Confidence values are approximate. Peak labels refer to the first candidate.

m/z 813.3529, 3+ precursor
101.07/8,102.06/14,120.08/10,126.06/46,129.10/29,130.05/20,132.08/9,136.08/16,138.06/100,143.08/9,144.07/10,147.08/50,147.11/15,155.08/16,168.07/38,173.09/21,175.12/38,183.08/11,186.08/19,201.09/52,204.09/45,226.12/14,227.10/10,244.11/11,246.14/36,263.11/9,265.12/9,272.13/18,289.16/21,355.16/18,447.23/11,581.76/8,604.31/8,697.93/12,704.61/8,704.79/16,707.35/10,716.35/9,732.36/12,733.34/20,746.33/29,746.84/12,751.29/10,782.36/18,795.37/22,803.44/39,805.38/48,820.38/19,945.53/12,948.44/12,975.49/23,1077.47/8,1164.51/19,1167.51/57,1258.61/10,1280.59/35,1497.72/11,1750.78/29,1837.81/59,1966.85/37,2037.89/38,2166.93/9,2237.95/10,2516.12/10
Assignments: {"175.12": "y1 +R", "447.23": "y4 +NAS", "803.44": "y8", "975.49": "y10 +GD", "1280.59": "y13 +PGE[+21.9819]", "1750.78": "y19", "1837.81": "y20 +S", "1966.85": "y21 +E", "2037.89": "y22 +A", "2166.93": "y23 +E", "2237.95": "y24 +A", "201.09": "b2 +EA", "272.13": "b3 +A", "183.08": "b2-18", "102.06": "a1", "173.09": "a2", "226.12": "int APG"}
Top candidate: EAAEAESGMAPGGPGEGDGSLVNASR plus a sodium ion in place of a proton (+21.982 Da), site not determined
Reliability: 40%
Runners-up: none of these, 60%

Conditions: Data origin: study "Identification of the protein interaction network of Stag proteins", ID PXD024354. The sample under study is from Homo sapiens. Conditions of this sample: strain: HCT116 RAD21-mAID-mClover OsTIR1; material: chromatin-bound protein immunoprecipitate. The digest was prepared with trypsin. These spectra were measured on Q Exactive. The peak lists were processed by MaxQuant, which moves fragments of known charge to their 1+ m/z.